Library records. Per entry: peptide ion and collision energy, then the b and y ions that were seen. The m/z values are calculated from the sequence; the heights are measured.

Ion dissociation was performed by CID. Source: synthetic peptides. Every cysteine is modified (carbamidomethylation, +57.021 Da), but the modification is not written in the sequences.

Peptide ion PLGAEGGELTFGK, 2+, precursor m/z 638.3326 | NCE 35
[204.134,12] = y2
[211.144,42] = b2
[268.166,38] = b3
[339.203,46] = b4
[351.203,33] = y3
[452.250,38] = y4
[468.245,58] = b5
[469.235,42] = y9++
[504.753,12] = y10++
[525.267,17] = b6
[533.264,25] = y11++
[565.334,33] = y5
[582.288,25] = b7
[589.806,17] = y12++
[694.377,17] = y6
[711.331,17] = b8
[751.398,25] = y7
[808.420,100] = y8
[824.415,12] = b9
[925.463,8] = b10
[937.463,54] = y9
[1008.500,17] = y10
[1065.521,96] = y11

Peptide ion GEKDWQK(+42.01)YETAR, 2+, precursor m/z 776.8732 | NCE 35
[246.156,2] = y2
[315.166,4] = b3
[347.204,16] = y3
[430.193,23] = b4
[457.722,3] = b7++
[476.246,20] = y4
[616.273,15] = b5
[639.310,47] = y5
[683.841,100] = y10++
[689.817,1] = b11++
[744.331,13] = b6
[748.362,5] = y11++
[809.415,51] = y6
[914.437,18] = b7
[937.474,45] = y7
[1077.500,12] = b8
[1123.553,57] = y8
[1206.543,12] = b9
[1238.580,56] = y9
[1307.590,3] = b10
[1366.675,2] = y10
[1378.627,5] = b11

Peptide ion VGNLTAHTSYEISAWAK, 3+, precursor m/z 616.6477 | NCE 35
[202.618,1] = y3++
[218.150,3] = y2
[271.140,10] = b3
[281.653,1] = y5++
[338.195,8] = y6++
[347.188,3] = b7++
[384.224,11] = b4
[397.711,2] = b8++
[402.716,3] = y7++
[404.229,6] = y3
[441.227,5] = b9++
[475.266,22] = y4
[484.248,13] = y8++
[485.272,8] = b5
[522.759,15] = b10++
[527.764,3] = y9++
[556.309,5] = b6
[562.298,67] = y5
[578.288,26] = y10++
[587.280,54] = b11++
[643.822,25] = b12++
[646.817,11] = y11++
[675.382,49] = y6
[682.336,25] = y12++
[687.338,15] = b13++
[693.368,5] = b7
[722.857,2] = b14++
[732.859,100] = y13++
[789.402,35] = y14++
[794.416,7] = b8
[804.425,32] = y7
[815.897,4] = b15++
[846.423,75] = y15++
[851.415,4] = b16++
[874.934,53] = y16++
[881.448,14] = b9
[967.488,15] = y8
[1044.511,5] = b10
[1054.520,2] = y9
[1155.568,2] = y10
[1173.553,9] = b11

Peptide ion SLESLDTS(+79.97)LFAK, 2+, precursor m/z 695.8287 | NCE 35
[201.123,6] = b2
[218.150,7] = y2
[330.166,18] = b3
[365.218,28] = y3
[417.198,14] = b4
[478.302,17] = y4
[487.733,4] = y8++
[530.282,39] = b5
[531.249,8] = y9++
[595.771,56] = y10++
[645.301,49] = y5
[652.313,24] = y11++
[746.348,41] = y6
[861.375,100] = y7
[913.355,2] = b8
[974.459,31] = y8
[1026.439,7] = b9
[1061.491,75] = y9
[1173.508,16] = b10
[1190.534,30] = y10
[1244.545,9] = b11

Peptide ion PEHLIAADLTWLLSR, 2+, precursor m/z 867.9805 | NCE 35
[262.151,2] = y2
[364.162,11] = b3
[375.235,5] = y3
[477.246,20] = b4
[488.319,7] = y4
[590.330,26] = b5
[661.367,24] = b6
[674.398,14] = y5
[732.404,22] = b7
[754.933,50] = y13++
[775.446,15] = y6
[819.454,2] = y14++
[847.431,8] = b8
[888.530,18] = y7
[960.515,10] = b9
[1003.557,33] = y8
[1061.563,9] = b10
[1074.594,47] = y9
[1145.631,100] = y10
[1247.642,6] = b11
[1258.715,58] = y11
[1360.726,6] = b12
[1371.799,17] = y12
[1473.810,6] = b13
[1508.858,2] = y13
[1560.842,2] = b14

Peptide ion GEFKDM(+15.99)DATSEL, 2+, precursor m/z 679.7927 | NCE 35
[261.145,6] = y2
[334.140,6] = b3
[348.177,10] = y3
[420.166,4] = b7++
[449.224,7] = y4
[455.684,2] = b8++
[462.235,7] = b4
[506.208,12] = b9++
[513.226,3] = y9++
[520.261,5] = y5
[549.724,14] = b10++
[577.262,12] = b5
[586.761,38] = y10++
[614.245,100] = b11++
[635.288,15] = y6
[651.282,7] = y11++
[724.297,6] = b6
[782.324,1] = y7
[839.324,7] = b7
[897.351,10] = y8
[910.361,11] = b8
[1011.409,33] = b9
[1025.446,9] = y9
[1098.441,17] = b10
[1172.514,2] = y10
[1227.483,7] = b11

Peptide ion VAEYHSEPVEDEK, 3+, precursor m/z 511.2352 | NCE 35
[171.113,11] = b2
[276.155,13] = y2
[300.155,3] = b3
[358.677,16] = y6++
[391.182,2] = y3
[408.680,13] = b7++
[457.206,6] = b8++
[466.714,1] = y8++
[520.225,4] = y4
[535.243,5] = y9++
[571.262,3] = b10++
[600.278,2] = b5
[616.775,14] = y10++
[619.293,4] = y5
[628.775,11] = b11++
[681.296,100] = y11++
[716.346,99] = y6
[816.352,12] = b7
[845.389,2] = y7
[932.421,3] = y8
[1012.473,1] = b9

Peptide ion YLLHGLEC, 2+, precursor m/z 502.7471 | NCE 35
[179.048,43] = y1
[277.155,15] = b2
[308.091,14] = y2
[390.239,2] = b3
[413.727,4] = b7++
[421.175,3] = y3
[478.197,7] = y4
[527.298,10] = b4
[584.319,2] = b5
[615.255,8] = y5
[697.403,46] = b6
[728.340,42] = y6
[826.446,100] = b7
[841.424,3] = y7